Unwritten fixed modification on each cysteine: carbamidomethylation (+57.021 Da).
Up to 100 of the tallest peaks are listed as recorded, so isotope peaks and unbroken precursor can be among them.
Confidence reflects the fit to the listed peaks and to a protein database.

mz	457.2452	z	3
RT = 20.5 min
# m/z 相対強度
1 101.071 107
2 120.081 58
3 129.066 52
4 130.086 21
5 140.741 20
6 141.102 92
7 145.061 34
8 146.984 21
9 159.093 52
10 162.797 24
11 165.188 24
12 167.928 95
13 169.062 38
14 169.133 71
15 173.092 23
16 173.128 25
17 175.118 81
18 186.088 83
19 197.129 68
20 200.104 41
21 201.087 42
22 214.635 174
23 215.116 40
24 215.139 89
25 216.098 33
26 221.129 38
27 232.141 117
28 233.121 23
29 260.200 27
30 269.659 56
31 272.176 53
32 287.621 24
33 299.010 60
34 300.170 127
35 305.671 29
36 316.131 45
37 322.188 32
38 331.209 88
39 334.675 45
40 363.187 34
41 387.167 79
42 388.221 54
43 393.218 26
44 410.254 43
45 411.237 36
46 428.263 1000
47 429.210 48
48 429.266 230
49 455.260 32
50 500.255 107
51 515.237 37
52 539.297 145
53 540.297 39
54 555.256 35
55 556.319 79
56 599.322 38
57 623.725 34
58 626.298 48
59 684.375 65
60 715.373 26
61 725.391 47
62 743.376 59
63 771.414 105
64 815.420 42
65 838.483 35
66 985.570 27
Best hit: LWEAVSGAQPVGR [0.99]
PTMs: none; Chemical formula: C61H96N18O18; Calculated mass: 1368.7150 Da; Precursor error: -0.9 ppm; Matched intensity: 73%; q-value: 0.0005; Order not fixed by the main ion series: L1-W2
Ions assigned:
y1+ +R	175.12
y2+ +G	232.14
y3+ +V	331.21
y4+ +P	428.26
y4++	214.64
y5+ +Q	556.32
y7+ +GA	684.38
y8+ +S	771.41
b2+ +LW	300.17
b3+ +E	429.21
b4+ +A	500.26
b5+ +V	599.32
b7+ +SG	743.38
y2-NH3+	215.12
y4-H2O+	410.25
y4-NH3+	411.24
y5-NH3+	539.30
y6-NH3++	305.67
a2+	272.18
a7+	715.37
int. GA	129.07
int. SG	145.06
int. PV-CO	169.13
int. EA-CO	173.09
int. PV	197.13
int. AQ	200.10
int. EA	201.09
int. SGA	216.10
int. WE	316.13
int. WEA	387.17
imm Q	101.07
imm W	159.09
y4++ M+1	215.14
y4+ M+1	429.27
y5-NH3+ M+1	540.30

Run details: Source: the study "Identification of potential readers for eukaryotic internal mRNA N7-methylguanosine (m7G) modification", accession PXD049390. Organism(s): Homo sapiens. Peptides were produced with trypsin as the protease. Mass spectrometer used: Orbitrap Fusion Lumos.